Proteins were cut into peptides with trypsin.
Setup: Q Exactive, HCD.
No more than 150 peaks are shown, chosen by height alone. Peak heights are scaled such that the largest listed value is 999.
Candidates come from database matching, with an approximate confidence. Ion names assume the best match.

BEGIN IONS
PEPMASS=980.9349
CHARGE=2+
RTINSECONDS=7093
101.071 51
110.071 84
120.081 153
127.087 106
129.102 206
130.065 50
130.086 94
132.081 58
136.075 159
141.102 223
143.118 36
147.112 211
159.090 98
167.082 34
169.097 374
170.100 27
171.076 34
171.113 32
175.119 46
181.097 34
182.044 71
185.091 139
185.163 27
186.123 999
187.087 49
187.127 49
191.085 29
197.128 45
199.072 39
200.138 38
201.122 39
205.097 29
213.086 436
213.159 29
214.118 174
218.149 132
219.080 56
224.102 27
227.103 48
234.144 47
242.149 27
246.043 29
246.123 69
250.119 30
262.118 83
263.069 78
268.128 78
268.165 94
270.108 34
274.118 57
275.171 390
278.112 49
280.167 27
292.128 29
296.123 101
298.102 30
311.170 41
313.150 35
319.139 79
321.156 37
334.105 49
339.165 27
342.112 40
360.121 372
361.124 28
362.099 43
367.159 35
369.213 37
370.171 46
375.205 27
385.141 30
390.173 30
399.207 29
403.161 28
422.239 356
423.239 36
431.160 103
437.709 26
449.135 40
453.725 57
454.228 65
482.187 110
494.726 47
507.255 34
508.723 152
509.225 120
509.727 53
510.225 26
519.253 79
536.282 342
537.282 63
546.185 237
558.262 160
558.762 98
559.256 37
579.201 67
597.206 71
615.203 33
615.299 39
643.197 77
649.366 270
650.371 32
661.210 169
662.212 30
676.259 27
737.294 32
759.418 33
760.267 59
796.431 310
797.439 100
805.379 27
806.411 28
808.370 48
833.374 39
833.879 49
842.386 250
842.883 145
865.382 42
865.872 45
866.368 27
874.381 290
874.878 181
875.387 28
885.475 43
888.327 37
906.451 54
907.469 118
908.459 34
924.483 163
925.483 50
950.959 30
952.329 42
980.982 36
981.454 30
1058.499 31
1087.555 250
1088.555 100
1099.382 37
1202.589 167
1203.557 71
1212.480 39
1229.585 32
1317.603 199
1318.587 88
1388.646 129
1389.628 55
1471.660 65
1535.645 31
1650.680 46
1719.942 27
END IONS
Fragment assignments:
147.11 y1
218.15 y2
275.17 y3
422.24 y4
536.28 y5
649.37 y6
796.43 y7
924.48 y8
1087.56 y9
1202.59 y10
1317.60 y11
1388.65 y12
874.38 y15 2+
214.12 b2
311.17 b3
129.10 y1-H2O
130.09 y1-NH3
200.14 y2-H2O
201.12 y2-NH3
519.25 y5-NH3
907.47 y8-NH3
842.39 y15-CH4SO 2+
865.38 y15-H2O 2+
865.87 y15-NH3 2+
186.12 a2
185.09 int(PD-CO)
191.09 int(M(ox)A-CO)
197.13 int(VP)
205.10 int(FG)
213.09 int(PD)
219.08 int(M(ox)A)
262.12 int(NF)
263.07 int(DM(ox))
292.13 int(YQ)
319.14 int(NFG)
334.11 int(DM(ox)A)
360.12 int(PDM(ox))
375.21 int(FLN)
390.17 int(NFGA)
431.16 int(PDM(ox)A)
449.14 int(DM(ox)AD)
546.19 int(PDM(ox)AD)
661.21 int(PDM(ox)ADD)
101.07 immonium Q
120.08 immonium F
136.08 immonium Y
187.13 a2 13C
361.12 int(PDM(ox)) 13C
423.24 y4 13C
537.28 y5 13C
650.37 y6 13C
662.21 int(PDM(ox)ADD) 13C
797.44 y7 13C
842.88 y15-CH4SO 2+ 13C
866.37 y15-NH3 2+ 13C
874.88 y15 2+ 13C
875.39 y15 2+ 13C2
925.48 y8 13C
1088.56 y9 13C
Call: NVPDM(ox)ADDYQFLNFGAK, almost certain, 99%
Molecular formula: C87H125N21O29S; Calculated mass: 1959.8673 Da; Backbone bonds with an ion: 14 of 16; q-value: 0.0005